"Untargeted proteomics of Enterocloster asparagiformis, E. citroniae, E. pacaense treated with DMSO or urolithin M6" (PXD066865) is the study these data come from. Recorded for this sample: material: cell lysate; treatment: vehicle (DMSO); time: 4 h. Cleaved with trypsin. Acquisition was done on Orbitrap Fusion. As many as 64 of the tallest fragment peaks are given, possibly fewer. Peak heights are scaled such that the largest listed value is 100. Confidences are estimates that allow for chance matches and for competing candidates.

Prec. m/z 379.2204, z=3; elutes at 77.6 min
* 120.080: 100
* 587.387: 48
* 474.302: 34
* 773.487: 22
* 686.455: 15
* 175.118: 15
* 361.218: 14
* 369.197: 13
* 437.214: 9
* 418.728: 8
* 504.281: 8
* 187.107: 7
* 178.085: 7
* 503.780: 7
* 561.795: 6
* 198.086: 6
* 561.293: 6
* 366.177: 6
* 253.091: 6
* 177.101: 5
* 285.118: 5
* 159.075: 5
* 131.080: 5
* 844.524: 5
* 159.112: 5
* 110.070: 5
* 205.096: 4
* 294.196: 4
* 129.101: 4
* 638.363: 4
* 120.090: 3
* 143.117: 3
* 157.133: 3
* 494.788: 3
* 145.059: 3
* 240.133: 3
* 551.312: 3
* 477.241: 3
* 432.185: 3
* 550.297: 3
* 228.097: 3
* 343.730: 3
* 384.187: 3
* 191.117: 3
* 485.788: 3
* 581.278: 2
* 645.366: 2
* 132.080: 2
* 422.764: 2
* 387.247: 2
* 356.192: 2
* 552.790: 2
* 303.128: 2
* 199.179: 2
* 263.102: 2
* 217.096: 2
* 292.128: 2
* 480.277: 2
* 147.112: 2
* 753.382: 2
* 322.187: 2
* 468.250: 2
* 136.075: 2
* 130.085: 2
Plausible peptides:
* FGSASVLLK[+58.0055]R, moderate
Neutral mass: 1134.639 Da
Assigned peaks:
* 120.080: 100 "imm F"
* 587.387: 48 "y4"
* 474.302: 34 "y3"
* 773.487: 22 "y6"
* 686.455: 15 "y5"
* 175.118: 15 "y1"
* 361.218: 14 "y2"
* 369.197: 13 "none"
* 437.214: 9 "none"
* 418.728: 8 "none"
* 504.281: 8 "none"
* 187.107: 7 "SV internal"
* 178.085: 7 "none"
* 503.780: 7 "none"
* 561.795: 6 "none"
* 198.086: 6 "none"
* 561.293: 6 "none"
* 366.177: 6 "none"
* 253.091: 6 "none"
* 177.101: 5 "a2"
* 285.118: 5 "none"
* 159.075: 5 "SA internal"
* 131.080: 5 "SA-CO internal"
* 844.524: 5 "y7"
* 159.112: 5 "SV-CO internal"
* 110.070: 5 "none"
* 205.096: 4 "b2"
* 294.196: 4 "y4++"
* 129.101: 4 "none"
* 638.363: 4 "none"
* 120.090: 3 "none"
* 143.117: 3 "none"
* 157.133: 3 "none"
* 494.788: 3 "y9++"
* 145.059: 3 "GS internal"
* 240.133: 3 "none"
* 551.312: 3 "none"
* 477.241: 3 "none"
* 432.185: 3 "b5-H2O"
* 550.297: 3 "none"
* 228.097: 3 "none"
* 343.730: 3 "y5++"
* 384.187: 3 "none"
* 191.117: 3 "none"
* 485.788: 3 "y9-H2O++"
* 581.278: 2 "none"
* 645.366: 2 "none"
* 132.080: 2 "none"
* 422.764: 2 "y7++"
* 387.247: 2 "y6++"
* 356.192: 2 "none"
* 552.790: 2 "none"
* 303.128: 2 "GSAS internal"
* 199.179: 2 "none"
* 263.102: 2 "none"
* 217.096: 2 "none"
* 292.128: 2 "b3"
* 480.277: 2 "none"
* 147.112: 2 "none"
* 753.382: 2 "none"
* 322.187: 2 "none"
* 468.250: 2 "none"
* 136.075: 2 "none"
* 130.085: 2 "none"